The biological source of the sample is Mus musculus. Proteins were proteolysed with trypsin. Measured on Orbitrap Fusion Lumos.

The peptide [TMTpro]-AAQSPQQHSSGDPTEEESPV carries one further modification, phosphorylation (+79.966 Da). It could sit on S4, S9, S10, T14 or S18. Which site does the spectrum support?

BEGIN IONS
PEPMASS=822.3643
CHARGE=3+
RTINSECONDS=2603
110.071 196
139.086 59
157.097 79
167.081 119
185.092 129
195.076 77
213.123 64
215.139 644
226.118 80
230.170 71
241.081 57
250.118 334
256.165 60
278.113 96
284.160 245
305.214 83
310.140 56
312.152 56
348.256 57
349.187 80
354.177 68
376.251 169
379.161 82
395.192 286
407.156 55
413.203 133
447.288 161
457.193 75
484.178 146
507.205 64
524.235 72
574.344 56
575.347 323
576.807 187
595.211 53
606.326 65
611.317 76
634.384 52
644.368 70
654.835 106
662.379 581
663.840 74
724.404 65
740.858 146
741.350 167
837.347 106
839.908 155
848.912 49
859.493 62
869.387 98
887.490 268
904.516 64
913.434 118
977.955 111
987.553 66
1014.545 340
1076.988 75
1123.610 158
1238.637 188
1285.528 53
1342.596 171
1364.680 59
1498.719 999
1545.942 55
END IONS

The site is S18, and the peptide is written [TMTpro]-AAQSPQQHSSGDPTEEES[Phospho]PV. Fits S18, not T14: b(14)^2 at 848.912, b(15)^2 at 913.434 and b(16)^2 at 977.955. The site that agrees with b(15)^2 at 913.434, b(16)^2 at 977.955 and b(12) at 1498.719 is S18 and not S10. S18 accounts for b(15)^2 at 913.434, b(16)^2 at 977.955 and b(12) at 1498.719, which S9 cannot do.

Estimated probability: 98%
Ions assigned: 110.071 imm. H, 157.097 int SP-28, 167.081 int SP-18, 185.092 int SP, 215.139 y(2), 226.118 int PQ, 284.160 y(3)-98, 305.214 cleaved tag, 348.256 a(1), 354.177 int PQQ, 376.251 b(1), 413.203 y(4)-98, 447.288 b(2), 457.193 int PTEE, 575.347 b(3), 576.807 b(8)^2, 611.317 b(9)-18^2, 634.384 a(4), 644.368 b(4)-18, 654.835 b(10)-18^2, 662.379 b(4), 663.840 b(10)^2, 740.858 b(12)-18^2, 741.350 b(12)-17^2, 839.908 b(14)-18^2, 848.912 b(14)^2, 859.493 a(6), 869.387 y(8)-98, 887.490 b(6), 913.434 b(15)^2, 977.955 b(16)^2, 1076.988 b(18)-98^2, 1498.719 b(12)